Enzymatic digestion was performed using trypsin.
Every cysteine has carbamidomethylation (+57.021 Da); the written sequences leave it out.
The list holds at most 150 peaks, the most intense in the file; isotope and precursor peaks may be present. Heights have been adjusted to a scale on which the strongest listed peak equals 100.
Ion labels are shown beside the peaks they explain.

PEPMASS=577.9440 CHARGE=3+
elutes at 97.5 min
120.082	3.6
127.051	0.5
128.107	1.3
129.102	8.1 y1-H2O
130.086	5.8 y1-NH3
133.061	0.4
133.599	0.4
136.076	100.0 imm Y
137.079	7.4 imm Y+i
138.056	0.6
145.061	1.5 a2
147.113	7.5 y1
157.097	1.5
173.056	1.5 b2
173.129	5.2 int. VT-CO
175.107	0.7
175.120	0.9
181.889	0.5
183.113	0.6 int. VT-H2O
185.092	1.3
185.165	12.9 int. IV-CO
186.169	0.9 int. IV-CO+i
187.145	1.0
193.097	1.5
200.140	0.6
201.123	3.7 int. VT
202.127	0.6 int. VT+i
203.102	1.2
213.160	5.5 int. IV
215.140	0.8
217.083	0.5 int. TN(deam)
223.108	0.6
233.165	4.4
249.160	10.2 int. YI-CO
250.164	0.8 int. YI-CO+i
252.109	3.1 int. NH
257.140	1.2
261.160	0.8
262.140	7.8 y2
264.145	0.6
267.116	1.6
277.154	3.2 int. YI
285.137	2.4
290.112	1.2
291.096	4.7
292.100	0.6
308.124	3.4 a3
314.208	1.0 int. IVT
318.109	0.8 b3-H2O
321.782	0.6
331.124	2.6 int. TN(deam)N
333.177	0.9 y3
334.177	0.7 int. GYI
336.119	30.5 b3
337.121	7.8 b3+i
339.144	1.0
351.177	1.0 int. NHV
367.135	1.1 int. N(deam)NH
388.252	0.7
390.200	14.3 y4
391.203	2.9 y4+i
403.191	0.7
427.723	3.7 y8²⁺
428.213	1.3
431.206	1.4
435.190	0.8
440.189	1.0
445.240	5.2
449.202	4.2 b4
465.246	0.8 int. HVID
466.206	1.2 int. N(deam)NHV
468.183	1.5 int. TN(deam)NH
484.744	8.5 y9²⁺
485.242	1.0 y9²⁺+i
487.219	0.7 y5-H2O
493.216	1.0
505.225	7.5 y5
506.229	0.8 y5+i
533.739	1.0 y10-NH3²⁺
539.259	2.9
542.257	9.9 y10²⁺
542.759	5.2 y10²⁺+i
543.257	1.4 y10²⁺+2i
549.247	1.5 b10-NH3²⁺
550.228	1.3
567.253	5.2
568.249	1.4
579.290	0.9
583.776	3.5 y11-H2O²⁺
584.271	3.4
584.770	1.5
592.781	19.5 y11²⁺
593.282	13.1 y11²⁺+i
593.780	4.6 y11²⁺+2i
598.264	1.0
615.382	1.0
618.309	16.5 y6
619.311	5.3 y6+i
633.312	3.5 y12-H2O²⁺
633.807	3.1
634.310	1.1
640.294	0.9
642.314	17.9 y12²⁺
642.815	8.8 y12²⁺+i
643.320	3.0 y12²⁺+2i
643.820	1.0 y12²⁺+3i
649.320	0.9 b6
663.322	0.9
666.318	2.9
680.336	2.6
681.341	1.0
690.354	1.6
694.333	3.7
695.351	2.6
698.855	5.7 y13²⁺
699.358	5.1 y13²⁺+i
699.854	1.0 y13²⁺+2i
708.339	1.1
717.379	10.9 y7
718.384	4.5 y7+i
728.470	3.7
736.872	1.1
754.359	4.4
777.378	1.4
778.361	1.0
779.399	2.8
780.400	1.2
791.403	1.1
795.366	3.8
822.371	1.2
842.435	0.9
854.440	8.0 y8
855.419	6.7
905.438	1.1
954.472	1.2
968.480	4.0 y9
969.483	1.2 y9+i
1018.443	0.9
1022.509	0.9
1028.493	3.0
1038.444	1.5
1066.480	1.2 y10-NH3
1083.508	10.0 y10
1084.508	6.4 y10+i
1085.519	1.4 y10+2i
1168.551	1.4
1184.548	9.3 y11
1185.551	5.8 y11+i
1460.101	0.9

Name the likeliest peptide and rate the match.
- DGYIVTN(deam)NHVIDGADK (confidence 98%)

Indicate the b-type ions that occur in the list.
b2, b3, b4 and b6.

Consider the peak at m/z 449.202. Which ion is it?
Peak at m/z 449.202, assigned b4: the first 4 residues (DGYI), charge 1+.